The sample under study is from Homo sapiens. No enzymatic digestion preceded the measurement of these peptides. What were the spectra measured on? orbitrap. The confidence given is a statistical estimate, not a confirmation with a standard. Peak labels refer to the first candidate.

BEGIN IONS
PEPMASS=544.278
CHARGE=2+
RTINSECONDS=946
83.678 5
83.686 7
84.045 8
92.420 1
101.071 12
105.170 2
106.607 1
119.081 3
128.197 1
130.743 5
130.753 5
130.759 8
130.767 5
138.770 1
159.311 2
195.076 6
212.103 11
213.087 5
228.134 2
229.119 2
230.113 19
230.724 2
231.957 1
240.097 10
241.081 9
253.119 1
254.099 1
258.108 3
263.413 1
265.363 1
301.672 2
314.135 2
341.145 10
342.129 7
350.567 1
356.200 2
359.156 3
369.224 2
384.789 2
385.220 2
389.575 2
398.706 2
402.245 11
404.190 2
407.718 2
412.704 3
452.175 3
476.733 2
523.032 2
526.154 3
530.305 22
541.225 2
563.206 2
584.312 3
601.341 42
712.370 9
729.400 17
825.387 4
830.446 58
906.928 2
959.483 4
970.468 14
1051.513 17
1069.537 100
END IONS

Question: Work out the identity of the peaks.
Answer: {"84.045": "immonium E-H2O", "101.071": "a1", "228.134": "y2-H2O", "229.119": "y2-NH3", "230.113": "a2", "240.097": "b2-H2O", "241.081": "b2-NH3", "258.108": "b2", "341.145": "b3-H2O", "342.129": "b3-NH3", "359.156": "b3", "385.220": "y3-NH3", "402.245": "y3", "412.704": "b7-H2O^2", "476.733": "b8-H2O^2", "530.305": "y4", "541.225": "b5-NH3", "584.312": "y5-NH3", "601.341": "y5", "712.370": "y6-NH3", "729.400": "y6", "825.387": "b7-NH3", "830.446": "y7", "959.483": "y8", "970.468": "b8"}

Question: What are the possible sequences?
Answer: {"QETQAQRQV": "confident, 99%"}

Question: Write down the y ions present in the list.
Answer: y3, y4, y5, y6, y7 and y8.

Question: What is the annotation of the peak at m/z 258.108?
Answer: At m/z 258.108: b2, corresponding to the first 2 residues (QE), charge 1+.

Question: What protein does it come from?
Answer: Myeloid cell nuclear differentiation antigen (MNDA, P41218), residues 192 to 200.